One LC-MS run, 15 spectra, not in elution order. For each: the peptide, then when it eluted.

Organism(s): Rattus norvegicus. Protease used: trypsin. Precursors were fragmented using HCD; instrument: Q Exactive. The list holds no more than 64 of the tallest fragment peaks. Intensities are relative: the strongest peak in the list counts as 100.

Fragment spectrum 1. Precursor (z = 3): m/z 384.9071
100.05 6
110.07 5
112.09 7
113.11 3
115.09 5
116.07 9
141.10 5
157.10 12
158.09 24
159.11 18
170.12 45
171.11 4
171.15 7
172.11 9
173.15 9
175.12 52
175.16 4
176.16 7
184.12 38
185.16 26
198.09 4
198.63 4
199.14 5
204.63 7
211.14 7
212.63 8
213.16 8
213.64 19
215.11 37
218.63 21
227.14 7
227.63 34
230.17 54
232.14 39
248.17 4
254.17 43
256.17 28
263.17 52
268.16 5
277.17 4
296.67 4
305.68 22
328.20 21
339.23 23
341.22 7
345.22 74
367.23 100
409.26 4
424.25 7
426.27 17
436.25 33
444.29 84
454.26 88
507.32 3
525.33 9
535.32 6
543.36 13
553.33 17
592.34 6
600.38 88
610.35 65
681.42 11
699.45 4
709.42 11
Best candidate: (tmt)-HSVGVVIGR (99%)
What each peak is:
110.07 immonium H
112.09 immonium R-NH3
157.10 internal VG
158.09 y1-NH3+
171.11 internal IG
171.15 internal VV-CO
175.12 y1+
184.12 b1++
185.16 internal VI-CO
199.14 internal VV
213.16 internal VI
215.11 y2-NH3+
218.63 b2-H2O++
227.63 b2++
230.17 tag ion
232.14 y2+
256.17 internal VGV
268.16 b3-H2O++
277.17 b3++
296.67 b4-H2O++
305.68 b4++
328.20 y3-NH3+
339.23 a1+
345.22 y3+
367.23 b1+
426.27 a2+
436.25 b2-H2O+
444.29 y4+
454.26 b2+
525.33 a3+
535.32 b3-H2O+
543.36 y5+
553.33 b3+
592.34 b4-H2O+
600.38 y6+
610.35 b4+
681.42 a5+
699.45 y7+
709.42 b5+
Eluted at 27.8 min

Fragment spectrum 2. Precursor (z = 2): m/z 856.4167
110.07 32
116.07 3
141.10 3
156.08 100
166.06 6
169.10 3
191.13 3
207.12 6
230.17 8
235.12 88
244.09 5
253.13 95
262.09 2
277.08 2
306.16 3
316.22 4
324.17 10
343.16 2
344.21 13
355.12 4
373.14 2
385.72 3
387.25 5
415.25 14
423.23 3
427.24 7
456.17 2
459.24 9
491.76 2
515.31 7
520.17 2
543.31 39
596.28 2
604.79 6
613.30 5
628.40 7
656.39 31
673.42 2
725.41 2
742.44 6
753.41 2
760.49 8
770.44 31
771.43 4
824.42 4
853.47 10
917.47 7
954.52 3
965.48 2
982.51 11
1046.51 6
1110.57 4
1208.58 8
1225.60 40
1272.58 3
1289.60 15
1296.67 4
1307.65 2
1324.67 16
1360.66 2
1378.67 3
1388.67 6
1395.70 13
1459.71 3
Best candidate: (tmt)-NAQLNM(ox)EQDVAPH (99%)
What each peak is:
110.07 immonium H
141.10 internal AP-CO
156.08 y1+
169.10 internal AP
230.17 tag ion
235.12 y2-H2O+
244.09 internal QD
253.13 y2+
262.09 internal NM(ox)
277.08 internal M(ox)E
306.16 y3-H2O+
316.22 a1+
324.17 y3+
343.16 internal QDV
344.21 b1+
355.12 internal EQD-H2O
373.14 internal EQD
387.25 a2+
415.25 b2+
423.23 y4+
515.31 a3+
520.17 internal M(ox)EQD
543.31 b3+
628.40 a4+
656.39 b4+
742.44 a5+
753.41 b5-NH3+
770.44 b5+
824.42 precursor-CH4SO++
853.47 b6-CH4SO+
917.47 b6+
982.51 b7-CH4SO+
1046.51 b7+
1110.57 b8-CH4SO+
1225.60 b9-CH4SO+
1272.58 b9-NH3+
1289.60 b9+
1324.67 b10-CH4SO+
1388.67 b10+
1395.70 b11-CH4SO+
1459.71 b11+
Eluted at 25.9 min

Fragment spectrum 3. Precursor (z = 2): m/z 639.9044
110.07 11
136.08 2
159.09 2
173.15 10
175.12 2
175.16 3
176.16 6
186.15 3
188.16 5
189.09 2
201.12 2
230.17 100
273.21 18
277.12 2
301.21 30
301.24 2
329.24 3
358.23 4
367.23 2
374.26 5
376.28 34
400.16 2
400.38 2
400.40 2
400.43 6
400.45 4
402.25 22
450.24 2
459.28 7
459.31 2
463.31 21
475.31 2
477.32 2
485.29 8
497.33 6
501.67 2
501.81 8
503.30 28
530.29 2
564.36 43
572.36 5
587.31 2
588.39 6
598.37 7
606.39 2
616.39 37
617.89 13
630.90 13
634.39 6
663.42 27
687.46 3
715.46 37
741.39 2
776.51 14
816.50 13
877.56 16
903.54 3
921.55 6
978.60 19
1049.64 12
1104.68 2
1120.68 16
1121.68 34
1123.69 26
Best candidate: (tmt)-ATTLVTSK(tmt) (99%)
What each peak is:
189.09 internal TS
201.12 internal VT
230.17 tag ion
273.21 a1+
301.21 b1+
374.26 a2+
376.28 y1+
402.25 b2+
463.31 y2+
475.31 a3+
485.29 b3-H2O+
503.30 b3+
564.36 y3+
588.39 a4+
598.37 b4-H2O+
616.39 b4+
630.90 precursor-H2O++
663.42 y4+
687.46 a5+
715.46 b5+
776.51 y5+
816.50 b6+
877.56 y6+
903.54 b7+
978.60 y7+
Eluted at 35.5 min

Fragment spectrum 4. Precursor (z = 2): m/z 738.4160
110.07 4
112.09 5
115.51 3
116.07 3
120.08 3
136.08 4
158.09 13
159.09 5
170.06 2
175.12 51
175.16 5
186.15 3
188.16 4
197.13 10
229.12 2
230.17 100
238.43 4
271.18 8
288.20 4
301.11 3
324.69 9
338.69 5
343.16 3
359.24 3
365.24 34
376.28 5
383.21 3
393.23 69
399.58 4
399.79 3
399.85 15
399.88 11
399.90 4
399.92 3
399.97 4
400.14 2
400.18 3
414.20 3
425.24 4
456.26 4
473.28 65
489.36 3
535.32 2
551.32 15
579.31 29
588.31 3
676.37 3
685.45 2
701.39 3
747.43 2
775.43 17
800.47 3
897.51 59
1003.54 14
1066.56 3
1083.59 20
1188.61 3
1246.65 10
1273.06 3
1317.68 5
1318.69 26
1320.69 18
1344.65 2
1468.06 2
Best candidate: (tmt)-YWPVLDNALR (99%)
What each peak is:
112.09 immonium R-NH3
136.08 immonium Y
158.09 y1-NH3+
159.09 immonium W
175.12 y1+
197.13 internal PV
229.12 internal LD
230.17 tag ion
271.18 y2-NH3+
288.20 y2+
301.11 internal DNA
343.16 internal LDN
359.24 y3+
365.24 a1+
383.21 internal WPV
393.23 b1+
414.20 internal LDNA
425.24 internal PVLD
456.26 y4-NH3+
473.28 y4+
551.32 a2+
579.31 b2+
588.31 y5+
676.37 b3+
701.39 y6+
747.43 a4+
775.43 b4+
800.47 y7+
897.51 y8+
1003.54 b6+
1066.56 y9-NH3+
1083.59 y9+
Eluted at 59.6 min

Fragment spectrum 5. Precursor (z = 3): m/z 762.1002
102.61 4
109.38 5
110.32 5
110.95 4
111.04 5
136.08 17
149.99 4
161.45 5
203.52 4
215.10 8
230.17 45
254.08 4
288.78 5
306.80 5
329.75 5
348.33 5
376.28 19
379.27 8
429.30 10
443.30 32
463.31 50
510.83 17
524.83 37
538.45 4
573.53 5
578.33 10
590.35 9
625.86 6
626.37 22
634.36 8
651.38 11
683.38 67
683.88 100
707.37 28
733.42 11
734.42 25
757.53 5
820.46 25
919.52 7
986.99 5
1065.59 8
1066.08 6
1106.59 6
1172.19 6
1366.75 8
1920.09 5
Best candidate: (tmt)-K(tmt)VAQYMADVLEDSK(tmt) (99%)
What each peak is:
136.08 immonium Y
215.10 internal DV
230.17 tag ion
376.28 y1+
379.27 b3++
443.30 b4++
463.31 y2+
524.83 b5++
578.33 y3+
590.35 b6++
625.86 b7++
683.38 b8++
683.88 b8++ 13C
707.37 y4+
757.53 b3+
820.46 y5+
919.52 y6+
Eluted at 58.8 min

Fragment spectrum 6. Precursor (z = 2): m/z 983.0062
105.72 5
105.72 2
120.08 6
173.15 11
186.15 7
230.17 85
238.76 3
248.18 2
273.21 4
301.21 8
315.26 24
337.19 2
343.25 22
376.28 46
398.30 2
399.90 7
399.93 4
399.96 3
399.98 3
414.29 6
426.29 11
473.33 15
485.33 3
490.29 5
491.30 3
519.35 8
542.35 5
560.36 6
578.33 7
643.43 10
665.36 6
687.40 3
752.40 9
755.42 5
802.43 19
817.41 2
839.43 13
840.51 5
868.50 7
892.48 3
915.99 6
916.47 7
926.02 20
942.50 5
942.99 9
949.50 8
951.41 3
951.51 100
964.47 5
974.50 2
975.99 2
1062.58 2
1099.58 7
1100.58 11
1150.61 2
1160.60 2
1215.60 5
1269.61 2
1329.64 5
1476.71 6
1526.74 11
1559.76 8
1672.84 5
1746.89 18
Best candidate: (tmt)-LM(ox)FNDFLSSSSDK(tmt) (99%)
What each peak is:
120.08 immonium F
230.17 tag ion
315.26 a1+
343.25 b1+
376.28 y1+
426.29 b2-CH4SO+
490.29 b2+
491.30 y2+
578.33 y3+
665.36 y4+
687.40 b4-CH4SO+
752.40 y5+
802.43 b5-CH4SO+
839.43 y6+
949.50 b6-CH4SO+
974.50 precursor-NH3++
1062.58 b7-CH4SO+
1099.58 y8+
Eluted at 57.5 min

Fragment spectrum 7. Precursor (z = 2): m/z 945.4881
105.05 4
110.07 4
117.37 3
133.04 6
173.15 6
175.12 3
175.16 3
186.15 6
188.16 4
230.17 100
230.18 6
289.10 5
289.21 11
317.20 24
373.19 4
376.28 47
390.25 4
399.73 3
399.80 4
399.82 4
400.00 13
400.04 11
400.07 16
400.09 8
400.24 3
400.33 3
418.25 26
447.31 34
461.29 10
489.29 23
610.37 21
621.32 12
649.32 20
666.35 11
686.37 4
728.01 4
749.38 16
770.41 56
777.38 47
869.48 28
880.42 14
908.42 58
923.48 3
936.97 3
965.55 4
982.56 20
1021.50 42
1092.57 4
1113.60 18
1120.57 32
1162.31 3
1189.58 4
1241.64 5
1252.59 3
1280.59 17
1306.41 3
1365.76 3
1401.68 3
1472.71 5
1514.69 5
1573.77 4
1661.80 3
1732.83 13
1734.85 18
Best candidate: (tmt)-STAC(cam)QMLVC(cam)YAK(tmt) (99%)
What each peak is:
133.04 immonium C(cam)
230.17 tag ion
289.10 internal C(cam)Q
289.21 a1+
317.20 b1+
373.19 internal QML
376.28 y1+
390.25 a2+
400.24 b2-H2O+
418.25 b2+
447.31 y2+
461.29 a3+
489.29 b3+
610.37 y3+
621.32 a4+
649.32 b4+
749.38 a5+
770.41 y4+
777.38 b5+
869.48 y5+
880.42 a6+
908.42 b6+
936.97 precursor-NH3++
982.56 y6+
1021.50 b7+
1092.57 a8+
1113.60 y7+
1120.57 b8+
1280.59 b9+
1401.68 y9+
1472.71 y10+
1514.69 b11+
1573.77 y11+
Eluted at 46.7 min

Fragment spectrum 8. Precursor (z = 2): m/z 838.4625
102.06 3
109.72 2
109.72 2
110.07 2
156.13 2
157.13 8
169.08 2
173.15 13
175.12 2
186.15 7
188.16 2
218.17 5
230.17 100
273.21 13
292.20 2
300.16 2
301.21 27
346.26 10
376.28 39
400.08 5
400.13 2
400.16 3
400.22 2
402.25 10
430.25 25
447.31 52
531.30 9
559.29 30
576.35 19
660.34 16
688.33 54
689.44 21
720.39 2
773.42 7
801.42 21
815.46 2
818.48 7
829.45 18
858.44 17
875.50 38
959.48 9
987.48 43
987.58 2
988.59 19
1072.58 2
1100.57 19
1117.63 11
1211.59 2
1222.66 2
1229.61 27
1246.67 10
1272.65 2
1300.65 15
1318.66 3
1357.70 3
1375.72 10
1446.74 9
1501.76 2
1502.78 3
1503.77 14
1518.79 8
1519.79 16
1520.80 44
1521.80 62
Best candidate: (tmt)-AEEELGELEAK(tmt) (99%)
What each peak is:
102.06 immonium E
230.17 tag ion
273.21 a1+
300.16 internal ELG
301.21 b1+
376.28 y1+
402.25 a2+
430.25 b2+
447.31 y2+
531.30 a3+
559.29 b3+
576.35 y3+
660.34 a4+
688.33 b4+
689.44 y4+
773.42 a5+
801.42 b5+
818.48 y5+
829.45 precursor-H2O++
858.44 b6+
875.50 y6+
959.48 a7+
987.48 b7+
988.59 y7+
1100.57 b8+
1117.63 y8+
1229.61 b9+
1246.67 y9+
1272.65 a10+
1300.65 b10+
1357.70 y10-H2O+
1375.72 y10+
Eluted at 44.5 min

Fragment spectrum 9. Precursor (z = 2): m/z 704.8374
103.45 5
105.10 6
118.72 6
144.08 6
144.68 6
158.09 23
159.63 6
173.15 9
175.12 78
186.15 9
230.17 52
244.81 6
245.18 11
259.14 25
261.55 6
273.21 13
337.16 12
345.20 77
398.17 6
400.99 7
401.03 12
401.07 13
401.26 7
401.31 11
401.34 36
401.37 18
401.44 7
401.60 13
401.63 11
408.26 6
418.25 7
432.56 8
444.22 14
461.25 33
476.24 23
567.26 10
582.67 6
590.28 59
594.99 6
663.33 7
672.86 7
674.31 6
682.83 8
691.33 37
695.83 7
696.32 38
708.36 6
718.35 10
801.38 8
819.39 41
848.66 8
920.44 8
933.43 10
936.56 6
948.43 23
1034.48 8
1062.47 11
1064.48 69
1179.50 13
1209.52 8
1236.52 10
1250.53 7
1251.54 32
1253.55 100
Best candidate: (tmt)-DMNTQENATR (99%)
What each peak is:
158.09 y1-NH3+
175.12 y1+
230.17 tag ion
259.14 y2-NH3+
345.20 b1+
444.22 y4-NH3+
461.25 y4+
476.24 b2+
590.28 b3+
663.33 a4+
691.33 b4+
695.83 precursor-H2O++
696.32 precursor-NH3++
718.35 y6+
801.38 b5-H2O+
819.39 b5+
920.44 a6+
933.43 y8+
948.43 b6+
1034.48 a7+
1062.47 b7+
1064.48 y9+
Eluted at 17.0 min

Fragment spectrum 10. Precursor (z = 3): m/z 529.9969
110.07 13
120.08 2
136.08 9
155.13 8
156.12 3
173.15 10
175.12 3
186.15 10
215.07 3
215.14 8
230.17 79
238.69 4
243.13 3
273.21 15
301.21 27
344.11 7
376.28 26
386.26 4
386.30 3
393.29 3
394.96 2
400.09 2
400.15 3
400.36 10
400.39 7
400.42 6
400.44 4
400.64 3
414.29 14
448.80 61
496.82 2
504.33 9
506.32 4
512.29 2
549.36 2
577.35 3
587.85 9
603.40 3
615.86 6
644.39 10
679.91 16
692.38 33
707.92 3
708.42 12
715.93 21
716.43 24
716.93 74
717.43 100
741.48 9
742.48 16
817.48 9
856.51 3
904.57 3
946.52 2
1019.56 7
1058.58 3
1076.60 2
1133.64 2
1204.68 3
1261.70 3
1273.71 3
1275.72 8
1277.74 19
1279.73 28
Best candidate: (tmt)-ALYDYK(tmt)K(tmt) (95%)
What each peak is:
136.08 immonium Y
230.17 tag ion
273.21 a1+
301.21 b1+
376.28 y1+
386.30 a2+
414.29 b2+
448.80 y3++
506.32 y4++
549.36 a3+
577.35 b3+
587.85 y5++
644.39 y6++
692.38 b4+
Eluted at 37.0 min

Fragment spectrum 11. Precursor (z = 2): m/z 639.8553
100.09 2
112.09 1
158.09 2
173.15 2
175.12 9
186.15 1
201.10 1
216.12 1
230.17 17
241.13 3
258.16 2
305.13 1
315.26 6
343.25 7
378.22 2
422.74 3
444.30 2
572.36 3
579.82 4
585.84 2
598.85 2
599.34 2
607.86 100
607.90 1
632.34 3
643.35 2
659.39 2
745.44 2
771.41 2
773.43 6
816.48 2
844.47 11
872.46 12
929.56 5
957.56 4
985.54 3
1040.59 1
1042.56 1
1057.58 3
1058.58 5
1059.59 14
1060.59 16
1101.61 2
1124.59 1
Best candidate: (tmt)-ITQSNAIM(ox)R (99%)
What each peak is:
112.09 immonium R-NH3
158.09 y1-NH3+
175.12 y1+
230.17 tag ion
258.16 y2-CH4SO+
305.13 y2-NH3+
315.26 a1+
343.25 b1+
444.30 b2+
572.36 b3+
607.86 precursor-CH4SO++
643.35 y6-CH4SO+
659.39 b4+
745.44 a5+
771.41 y7-CH4SO+
773.43 b5+
816.48 a6+
844.47 b6+
872.46 y8-CH4SO+
929.56 a7+
957.56 b7+
1040.59 b8-CH4SO+
Eluted at 26.0 min

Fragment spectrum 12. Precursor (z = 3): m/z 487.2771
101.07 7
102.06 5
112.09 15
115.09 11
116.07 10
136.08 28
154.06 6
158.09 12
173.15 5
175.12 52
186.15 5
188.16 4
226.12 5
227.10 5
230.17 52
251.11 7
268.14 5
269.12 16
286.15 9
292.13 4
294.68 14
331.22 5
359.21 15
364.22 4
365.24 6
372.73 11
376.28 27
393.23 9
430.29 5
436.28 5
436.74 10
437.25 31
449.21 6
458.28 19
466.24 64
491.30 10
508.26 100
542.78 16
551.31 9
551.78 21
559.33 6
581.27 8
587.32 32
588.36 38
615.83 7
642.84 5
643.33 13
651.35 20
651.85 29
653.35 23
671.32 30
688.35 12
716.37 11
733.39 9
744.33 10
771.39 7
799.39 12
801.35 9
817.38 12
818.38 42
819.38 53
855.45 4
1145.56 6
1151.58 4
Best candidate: (tmt)-EVEERPDK(tmt) (99%)
What each peak is:
102.06 immonium E
112.09 immonium R-NH3
230.17 tag ion
294.68 y3++
331.22 a1+
359.21 b1+
364.22 y4-NH3++
372.73 y4++
376.28 y1+
430.29 a2+
436.74 b5++
437.25 y5++
458.28 b2+
491.30 y2+
542.78 b7++
551.31 y7++
559.33 a3+
587.32 b3+
588.36 y3+
716.37 b4+
855.45 b5-NH3+
Eluted at 20.0 min

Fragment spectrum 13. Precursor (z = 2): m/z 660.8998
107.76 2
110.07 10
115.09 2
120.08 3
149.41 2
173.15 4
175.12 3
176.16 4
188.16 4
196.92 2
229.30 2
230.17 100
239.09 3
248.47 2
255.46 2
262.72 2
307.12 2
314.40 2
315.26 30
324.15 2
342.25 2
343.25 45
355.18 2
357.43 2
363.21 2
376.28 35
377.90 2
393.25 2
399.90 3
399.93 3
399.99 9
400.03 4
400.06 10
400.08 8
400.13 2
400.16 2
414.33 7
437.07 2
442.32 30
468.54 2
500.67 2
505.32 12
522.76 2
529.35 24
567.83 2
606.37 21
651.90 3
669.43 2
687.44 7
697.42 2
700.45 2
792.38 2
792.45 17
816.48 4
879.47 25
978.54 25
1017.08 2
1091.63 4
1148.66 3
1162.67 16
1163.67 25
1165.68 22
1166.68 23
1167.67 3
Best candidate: (tmt)-IVSWTEK(tmt) (99%)
What each peak is:
230.17 tag ion
315.26 a1+
343.25 b1+
376.28 y1+
414.33 a2+
442.32 b2+
505.32 y2+
529.35 b3+
606.37 y3+
651.90 precursor-H2O++
697.42 b4-H2O+
792.45 y4+
816.48 b5+
879.47 y5+
978.54 y6+
Eluted at 47.9 min

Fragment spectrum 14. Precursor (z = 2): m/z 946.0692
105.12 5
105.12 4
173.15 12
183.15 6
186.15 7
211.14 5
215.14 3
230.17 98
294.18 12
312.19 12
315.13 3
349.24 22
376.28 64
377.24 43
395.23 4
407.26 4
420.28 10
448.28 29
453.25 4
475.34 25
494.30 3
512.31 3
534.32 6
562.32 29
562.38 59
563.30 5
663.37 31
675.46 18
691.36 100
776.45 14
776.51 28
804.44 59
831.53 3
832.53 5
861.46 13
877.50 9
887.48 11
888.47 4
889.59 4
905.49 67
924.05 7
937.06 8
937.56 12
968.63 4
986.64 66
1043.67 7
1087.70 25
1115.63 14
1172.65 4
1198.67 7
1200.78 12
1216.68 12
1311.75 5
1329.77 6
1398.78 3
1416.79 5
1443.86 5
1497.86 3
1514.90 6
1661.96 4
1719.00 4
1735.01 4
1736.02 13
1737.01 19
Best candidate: (tmt)-FANEITPITISVK(tmt) (99%)
What each peak is:
183.15 internal PI-CO
211.14 internal PI
215.14 internal IT
230.17 tag ion
294.18 internal ITP-H2O
312.19 internal ITP
315.13 internal ANE
349.24 a1+
376.28 y1+
377.24 b1+
420.28 a2+
448.28 b2+
475.34 y2+
512.31 internal PITIS
534.32 a3+
562.32 b3+
562.38 y3+
663.37 a4+
675.46 y4+
691.36 b4+
776.45 a5+
776.51 y5+
804.44 b5+
877.50 a6+
887.48 b6-H2O+
888.47 b6-NH3+
889.59 y6+
905.49 b6+
937.06 precursor-H2O++
937.56 precursor-NH3++
968.63 y7-H2O+
986.64 y7+
1087.70 y8+
1115.63 b8+
1198.67 b9-H2O+
1200.78 y9+
1216.68 b9+
1311.75 b10-H2O+
1398.78 b11-H2O+
1416.79 b11+
1443.86 y11+
1497.86 b12-H2O+
1514.90 y12+
Eluted at 59.9 min

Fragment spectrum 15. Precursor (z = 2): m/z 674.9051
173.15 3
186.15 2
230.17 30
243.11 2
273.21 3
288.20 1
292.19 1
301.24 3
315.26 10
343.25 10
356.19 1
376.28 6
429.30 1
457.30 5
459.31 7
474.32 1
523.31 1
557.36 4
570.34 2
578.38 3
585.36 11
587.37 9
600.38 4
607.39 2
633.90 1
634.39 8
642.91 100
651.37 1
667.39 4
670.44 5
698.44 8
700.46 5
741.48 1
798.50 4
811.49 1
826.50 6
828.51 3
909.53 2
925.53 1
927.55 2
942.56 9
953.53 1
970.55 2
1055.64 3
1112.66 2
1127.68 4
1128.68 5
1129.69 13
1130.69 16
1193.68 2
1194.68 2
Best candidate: (tmt)-INQIQM(ox)K(tmt) (99%)
What each peak is:
230.17 tag ion
315.26 a1+
343.25 b1+
376.28 y1+
429.30 a2+
457.30 b2+
459.31 y2-CH4SO+
523.31 y2+
557.36 a3+
585.36 b3+
587.37 y3-CH4SO+
642.91 precursor-CH4SO++
651.37 y3+
670.44 a4+
698.44 b4+
700.46 y4-CH4SO+
798.50 a5+
826.50 b5+
828.51 y5-CH4SO+
909.53 b6-CH4SO+
942.56 y6-CH4SO+
Eluted at 32.7 min